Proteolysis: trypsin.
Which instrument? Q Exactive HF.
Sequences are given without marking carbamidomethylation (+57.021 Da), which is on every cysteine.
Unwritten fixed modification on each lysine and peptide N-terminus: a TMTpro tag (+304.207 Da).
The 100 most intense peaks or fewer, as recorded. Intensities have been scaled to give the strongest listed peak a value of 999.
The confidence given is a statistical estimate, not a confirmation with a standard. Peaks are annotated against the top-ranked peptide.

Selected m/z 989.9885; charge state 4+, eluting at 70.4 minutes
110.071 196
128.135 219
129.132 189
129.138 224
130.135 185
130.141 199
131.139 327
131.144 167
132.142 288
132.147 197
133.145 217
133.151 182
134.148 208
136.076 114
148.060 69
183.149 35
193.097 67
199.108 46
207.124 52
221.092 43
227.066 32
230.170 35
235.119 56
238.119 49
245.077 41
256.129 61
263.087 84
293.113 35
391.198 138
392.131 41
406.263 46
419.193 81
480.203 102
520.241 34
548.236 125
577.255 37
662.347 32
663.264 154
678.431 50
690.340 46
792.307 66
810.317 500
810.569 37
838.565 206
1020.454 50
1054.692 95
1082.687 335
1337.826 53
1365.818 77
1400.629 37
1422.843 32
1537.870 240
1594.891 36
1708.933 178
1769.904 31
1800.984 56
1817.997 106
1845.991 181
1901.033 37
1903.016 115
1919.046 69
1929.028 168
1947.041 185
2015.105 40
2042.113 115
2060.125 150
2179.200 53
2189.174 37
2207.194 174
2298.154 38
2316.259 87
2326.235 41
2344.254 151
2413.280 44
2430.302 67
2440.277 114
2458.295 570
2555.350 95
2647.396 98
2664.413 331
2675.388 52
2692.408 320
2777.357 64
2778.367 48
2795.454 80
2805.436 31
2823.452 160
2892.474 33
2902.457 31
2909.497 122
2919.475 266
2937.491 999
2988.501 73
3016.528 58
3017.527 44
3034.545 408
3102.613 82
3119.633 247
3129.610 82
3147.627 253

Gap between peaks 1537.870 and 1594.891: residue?
Here the gap is 57.021, a match for glycine (G) with its residue mass of 57.021.

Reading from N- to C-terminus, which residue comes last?
E (glutamate).

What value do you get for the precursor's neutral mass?
3955.925 Da = 4 × (m/z − 1.00728).

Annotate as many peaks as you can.
- 110.071: imm. H
- 128.135: reporter
- 129.132: reporter
- 129.138: reporter
- 130.135: reporter
- 130.141: reporter
- 131.139: reporter
- 131.144: reporter
- 132.142: reporter
- 132.147: reporter
- 133.145: reporter
- 133.151: reporter
- 134.148: reporter
- 136.076: imm. Y
- 148.060: y1
- 193.097: GY-CO internal
- 199.108: PT internal
- 207.124: PH-CO internal
- 221.092: GY internal
- 235.119: PH internal
- 238.119: PTG-H2O internal
- 245.077: y2-H2O
- 256.129: PTG internal
- 263.087: y2
- 293.113: YE internal
- 392.131: y3
- 406.263: b1
- 419.193: PTGY internal
- 480.203: NPHM internal
- 548.236: PTGYE internal
- 577.255: PHMNP internal
- 663.264: PTGYED internal
- 690.340: PHMNPL internal
- 792.307: y7-H2O
- 810.317: y7
- 810.569: a2
- 838.565: b2
- 1020.454: y9
- 1054.692: a4
- 1082.687: b4
- 1337.826: a6
- 1365.818: b6
- 1422.843: b7
- 1537.870: b8
- 1594.891: b9
- 1708.933: b10
- 1817.997: a11
- 1845.991: b11
- 1919.046: a12
- 1929.028: b12-H2O
- 1947.041: b12
- 2042.113: b13-H2O
- 2060.125: b13
- 2179.200: a14
- 2189.174: b14-H2O
- 2207.194: b14
- 2316.259: a15
- 2326.235: b15-H2O
- 2344.254: b15
- 2430.302: a16
- 2440.277: b16-H2O
- 2458.295: b16
- 2555.350: b17
- 2664.413: a18
- 2675.388: b18-NH3
- 2692.408: b18
- 2795.454: a19
- 2805.436: b19-H2O
- 2823.452: b19
- 2909.497: a20
- 2919.475: b20-H2O
- 2937.491: b20
- 3016.528: b21-H2O
- 3017.527: b21-H2O M+1
- 3034.545: b21
- 3119.633: a22
- 3129.610: b22-H2O
- 3147.627: b22

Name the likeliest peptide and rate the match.
TKPFPWGDGNHTLFHNPHMNPLPTGYEDE (0.99)

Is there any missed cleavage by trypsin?
No missed cleavages.